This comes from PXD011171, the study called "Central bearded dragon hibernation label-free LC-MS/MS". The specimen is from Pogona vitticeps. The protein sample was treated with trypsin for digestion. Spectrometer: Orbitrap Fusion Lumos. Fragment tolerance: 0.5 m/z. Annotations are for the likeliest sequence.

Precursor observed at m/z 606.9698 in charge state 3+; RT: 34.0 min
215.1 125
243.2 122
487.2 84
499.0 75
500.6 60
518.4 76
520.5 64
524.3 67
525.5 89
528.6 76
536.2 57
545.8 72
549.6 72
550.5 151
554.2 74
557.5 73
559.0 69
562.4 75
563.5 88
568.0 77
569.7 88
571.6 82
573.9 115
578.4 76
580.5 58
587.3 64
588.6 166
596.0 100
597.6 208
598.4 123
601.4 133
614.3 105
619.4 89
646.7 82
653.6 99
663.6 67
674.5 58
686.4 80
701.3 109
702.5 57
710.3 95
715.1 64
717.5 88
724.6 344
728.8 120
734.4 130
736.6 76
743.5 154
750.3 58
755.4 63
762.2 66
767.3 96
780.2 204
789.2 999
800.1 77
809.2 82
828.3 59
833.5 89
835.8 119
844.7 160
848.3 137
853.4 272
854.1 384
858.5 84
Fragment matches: y4 518.4, y5 619.4, y6 734.4, y7 848.3, y12^2+ 724.6, y13^2+ 789.2, y14^2+ 853.4, b2 243.2, b7 858.5, a2 215.1
Leading candidate: LEETQRTLNDTNTQR
How sure: near certain, 99%
PTMs: none
Molecular formula: C72H123N25O30
Calculated mass: 1817.8868 Da
Precursor error: +0.4 ppm
Intensity explained: 31%
Bonds covered: 8 of 14
Protein: Myosin-6 (LOC110087834, A0ABM5EJ37)
Residues: 1265-1279
Species: Pogona vitticeps
Measured neutral mass: 1817.888 Da
Residues whose order the peaks leave open: T4-T7, N12-R15